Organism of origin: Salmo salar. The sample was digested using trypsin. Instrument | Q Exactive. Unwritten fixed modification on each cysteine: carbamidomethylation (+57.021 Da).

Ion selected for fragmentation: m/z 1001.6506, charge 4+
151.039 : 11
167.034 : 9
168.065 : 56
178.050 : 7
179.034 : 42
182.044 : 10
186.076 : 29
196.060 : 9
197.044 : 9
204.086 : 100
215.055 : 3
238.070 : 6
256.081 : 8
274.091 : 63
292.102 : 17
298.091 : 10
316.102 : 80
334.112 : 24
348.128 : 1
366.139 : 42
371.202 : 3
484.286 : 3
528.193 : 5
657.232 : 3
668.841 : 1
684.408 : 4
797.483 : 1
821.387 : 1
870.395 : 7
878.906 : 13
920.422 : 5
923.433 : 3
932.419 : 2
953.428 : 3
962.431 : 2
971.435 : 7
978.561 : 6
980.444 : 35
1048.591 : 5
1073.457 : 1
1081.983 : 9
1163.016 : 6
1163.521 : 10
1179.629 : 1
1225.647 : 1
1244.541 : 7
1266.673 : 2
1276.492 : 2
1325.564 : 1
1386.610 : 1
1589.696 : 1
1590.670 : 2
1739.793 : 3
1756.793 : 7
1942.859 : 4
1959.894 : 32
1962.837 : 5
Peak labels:
- 168.065: HexNAc-2H2O oxonium
- 186.076: HexNAc-H2O oxonium
- 204.086: HexNAc oxonium
- 274.091: NeuAc-H2O oxonium
- 292.102: NeuAc oxonium
- 366.139: HexHexNAc oxonium
- 371.202: y3
- 484.286: y4
- 528.193: Hex2HexNAc oxonium
- 657.232: HexHexNAcNeuAc oxonium
- 684.408: y6
- 797.483: y7
- 821.387: y15^2
- 878.906: Y0^2
- 980.444: Y1^2
- 1048.591: y10
- 1081.983: Y2^2
- 1163.016: Y3^2
- 1163.521: Y3^2 M+1
- 1179.629: y11
- 1266.673: y12
- 1386.610: b13
- 1756.793: Y0
- 1959.894: Y1
Call: DNCTSMGGHLSILHSK with an N-glycan of about 2246 Da, composition not settled, taking the precursor as the M+1 isotope peak
Confidence in the match: 90%
Neutral mass: 4002.573 Da